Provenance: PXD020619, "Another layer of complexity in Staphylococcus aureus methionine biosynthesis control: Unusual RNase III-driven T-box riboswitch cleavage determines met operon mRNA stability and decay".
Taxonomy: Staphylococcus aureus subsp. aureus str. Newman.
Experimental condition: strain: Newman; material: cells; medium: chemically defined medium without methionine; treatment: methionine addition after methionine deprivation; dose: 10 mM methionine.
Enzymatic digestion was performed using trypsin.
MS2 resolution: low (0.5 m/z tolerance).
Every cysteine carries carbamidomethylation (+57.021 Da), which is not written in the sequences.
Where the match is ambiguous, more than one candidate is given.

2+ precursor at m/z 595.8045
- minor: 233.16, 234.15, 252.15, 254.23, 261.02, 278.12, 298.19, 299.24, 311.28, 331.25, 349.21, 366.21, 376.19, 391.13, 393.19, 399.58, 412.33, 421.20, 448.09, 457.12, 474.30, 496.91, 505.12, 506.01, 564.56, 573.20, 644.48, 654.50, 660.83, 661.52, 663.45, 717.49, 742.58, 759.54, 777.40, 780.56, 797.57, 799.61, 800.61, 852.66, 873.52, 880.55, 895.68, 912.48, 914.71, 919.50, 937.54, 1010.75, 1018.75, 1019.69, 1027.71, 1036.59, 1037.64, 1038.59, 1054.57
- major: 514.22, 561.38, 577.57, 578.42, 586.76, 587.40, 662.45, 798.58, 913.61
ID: YNDK[Label:13C(6)15N(2)]TSYGVK[Label:13C(6)15N(2)]
Chance of being right: 99%
Mods: a heavy SILAC label on K4 and a heavy SILAC label on K10; Formula: C40[13C]12H79N9[15N]4O18; Cleavages seen: 9 of 9; Protein match: Uncharacterized protein SAV0968 (SAV0968, Q99VC2); Species: Staphylococcus aureus; Order not fixed by the main ion series: none
Fragment assignments: 254.23 (y2); 311.28 (y3); 474.30 (y4); 561.38 (y5); 662.45 (y6); 798.58 (y7); 913.61 (y8); 1027.71 (y9); 514.22 (y9 2+); 278.12 (b2); 393.19 (b3); 717.49 (b6); 880.55 (b7); 937.54 (b8); 1036.59 (b9); 644.48 (y6-H2O); 780.56 (y7-H2O); 261.02 (b2-NH3); 376.19 (b3-NH3); 919.50 (b8-H2O); 586.76 (prec-H2O 2+); 663.45 (y6 M+1); 799.61 (y7 M+1); 914.71 (y8 M+1); 1037.64 (b9 M+1)